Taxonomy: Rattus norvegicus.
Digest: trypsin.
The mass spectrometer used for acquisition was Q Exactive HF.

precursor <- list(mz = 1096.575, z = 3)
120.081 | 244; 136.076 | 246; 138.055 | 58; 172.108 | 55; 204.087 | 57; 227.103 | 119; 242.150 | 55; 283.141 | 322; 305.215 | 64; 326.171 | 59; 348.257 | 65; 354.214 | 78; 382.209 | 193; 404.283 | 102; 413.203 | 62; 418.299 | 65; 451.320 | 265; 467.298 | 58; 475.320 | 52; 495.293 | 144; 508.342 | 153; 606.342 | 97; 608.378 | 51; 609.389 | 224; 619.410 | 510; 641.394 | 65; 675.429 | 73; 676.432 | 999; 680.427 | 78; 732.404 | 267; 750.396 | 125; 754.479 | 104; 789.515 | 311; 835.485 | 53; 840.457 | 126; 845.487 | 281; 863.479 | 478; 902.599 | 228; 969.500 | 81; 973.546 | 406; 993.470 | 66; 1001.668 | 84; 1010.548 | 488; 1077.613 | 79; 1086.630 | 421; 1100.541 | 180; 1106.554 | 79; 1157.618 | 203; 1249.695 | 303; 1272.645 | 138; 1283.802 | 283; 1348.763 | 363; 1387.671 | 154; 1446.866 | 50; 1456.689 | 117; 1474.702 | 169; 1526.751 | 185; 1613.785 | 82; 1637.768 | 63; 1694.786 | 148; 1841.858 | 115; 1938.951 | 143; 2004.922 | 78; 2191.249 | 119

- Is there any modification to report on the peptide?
  Yes, record a TMTpro tag on the N-terminus and a TMTpro tag on K25.

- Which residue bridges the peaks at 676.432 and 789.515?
  Taking the difference yields 113.083, in agreement with leucine or isoleucine (L/I), residue mass 113.084.

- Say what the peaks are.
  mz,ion
451.320,y1
619.410,y3
676.432,y4
789.515,y5
902.599,y6
1001.668,y7
1283.802,y10
1446.866,y11
404.283,b1
606.342,b3
750.396,b5
863.479,b6
1010.548,b7
1157.618,b8
1272.645,b9
1387.671,b10
1474.702,b11
1637.768,b12
1694.786,b13
1841.858,b14
2004.922,b15
1456.689,b11-H2O
835.485,a6
283.141,internal PGQ
382.209,internal PGQV
495.293,internal PGQVL
608.378,internal PGQVLI
120.081,imm(F)
136.076,imm(Y)
305.215,whole tag

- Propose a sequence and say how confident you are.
  - [+304.2071]-VSDSGLFFDDSYGFYPGQVLIGPAK[+304.2071], 99%

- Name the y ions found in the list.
  y1, y3, y4, y5, y6, y7, y10 and y11.

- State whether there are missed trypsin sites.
  No site was missed.

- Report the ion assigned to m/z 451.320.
  The peak at m/z 451.320 comes from y1, that is, the last residue (K), charge 1+.

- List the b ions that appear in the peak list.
  b1, b3, b5, b6, b7, b8, b9, b10, b11, b12, b13, b14 and b15.